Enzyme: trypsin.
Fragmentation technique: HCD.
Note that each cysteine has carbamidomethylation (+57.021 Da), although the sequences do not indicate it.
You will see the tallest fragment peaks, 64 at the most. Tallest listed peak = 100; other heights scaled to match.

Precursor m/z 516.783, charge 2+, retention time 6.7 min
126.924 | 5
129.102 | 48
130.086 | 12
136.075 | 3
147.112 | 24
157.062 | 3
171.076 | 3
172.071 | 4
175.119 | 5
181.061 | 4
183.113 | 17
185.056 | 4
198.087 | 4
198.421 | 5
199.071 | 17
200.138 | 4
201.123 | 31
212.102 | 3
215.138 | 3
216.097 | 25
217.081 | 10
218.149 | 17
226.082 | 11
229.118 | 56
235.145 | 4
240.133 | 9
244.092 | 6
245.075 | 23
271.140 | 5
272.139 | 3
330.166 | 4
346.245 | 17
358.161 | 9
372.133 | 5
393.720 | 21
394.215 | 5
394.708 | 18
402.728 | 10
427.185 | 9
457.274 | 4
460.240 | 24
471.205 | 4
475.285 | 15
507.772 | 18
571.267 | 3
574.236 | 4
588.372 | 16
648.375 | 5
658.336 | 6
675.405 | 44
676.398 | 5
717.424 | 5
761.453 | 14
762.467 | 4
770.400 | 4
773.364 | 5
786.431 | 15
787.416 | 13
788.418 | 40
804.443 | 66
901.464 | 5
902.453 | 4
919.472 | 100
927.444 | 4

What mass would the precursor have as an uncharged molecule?
1031.551 Da, obtained as 2 × (m/z − 1.00728).

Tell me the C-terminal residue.
Lysine (K)

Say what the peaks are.
147.112 is y1 +K; 218.149 is y2 +A; 346.245 is y3 +K; 475.285 is y4 +E; 588.372 is y5 +L; 675.405 is y6 +S; 804.443 is y7 +E; 402.728 is y7²⁺; 919.472 is y8 +D; 460.240 is y8²⁺; 229.118 is b2 +ID; 358.161 is b3 +E; 129.102 is y1-H2O; 130.086 is y1-NH3; 200.138 is y2-H2O; 457.274 is y4-H2O; 786.431 is y7-H2O; 787.416 is y7-NH3; 393.720 is y7-H2O²⁺; 394.215 is y7-NH3²⁺; 901.464 is y8-H2O; 902.453 is y8-NH3; 427.185 is b4-H2O; 201.123 is a2; 330.166 is a3; 507.772 is prec-H2O²⁺; 199.071 is ES-H2O internal; 217.081 is ES internal; 245.075 is DE internal

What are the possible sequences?
IDESLEKAK
Probability correct: 99%
Alternative assignments: n/a

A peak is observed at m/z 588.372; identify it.
Ion y5 is the peak at m/z 588.372: the last 5 residues (LEKAK), charge 1+.